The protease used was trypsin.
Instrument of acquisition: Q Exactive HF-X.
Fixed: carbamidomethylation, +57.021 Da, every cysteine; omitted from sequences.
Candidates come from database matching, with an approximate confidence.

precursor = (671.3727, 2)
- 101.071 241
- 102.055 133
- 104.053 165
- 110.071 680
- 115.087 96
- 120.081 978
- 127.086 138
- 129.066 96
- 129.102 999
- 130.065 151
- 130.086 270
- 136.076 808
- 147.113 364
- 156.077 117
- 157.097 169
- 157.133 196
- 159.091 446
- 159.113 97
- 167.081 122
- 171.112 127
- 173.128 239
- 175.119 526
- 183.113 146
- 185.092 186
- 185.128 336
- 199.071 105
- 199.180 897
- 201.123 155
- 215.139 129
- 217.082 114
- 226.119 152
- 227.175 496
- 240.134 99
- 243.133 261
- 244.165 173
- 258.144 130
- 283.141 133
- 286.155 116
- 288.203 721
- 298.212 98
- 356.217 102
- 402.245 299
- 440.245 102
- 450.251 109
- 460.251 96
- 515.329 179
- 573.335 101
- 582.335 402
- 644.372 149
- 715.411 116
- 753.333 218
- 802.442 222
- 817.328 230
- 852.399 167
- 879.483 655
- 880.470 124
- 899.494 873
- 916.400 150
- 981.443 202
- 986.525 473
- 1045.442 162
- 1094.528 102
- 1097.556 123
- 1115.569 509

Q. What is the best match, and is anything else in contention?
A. {"LLESPSAALGDIR": "confident, 99%"}

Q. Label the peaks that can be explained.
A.
imm(E)	102.055
y1	175.119
a2	199.180
b2	227.175
y2	288.203
b3	356.217
y9^2	450.251
y4	460.251
y5	573.335
y6	644.372
y7	715.411
y8	802.442
y9	899.494
y10	986.525
y11-H2O	1097.556
y11	1115.569

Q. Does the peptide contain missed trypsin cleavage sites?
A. It has none.

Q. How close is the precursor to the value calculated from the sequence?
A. Theoretical m/z 671.3723; mass error +0.6 ppm.

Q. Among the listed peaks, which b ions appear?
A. b2 and b3.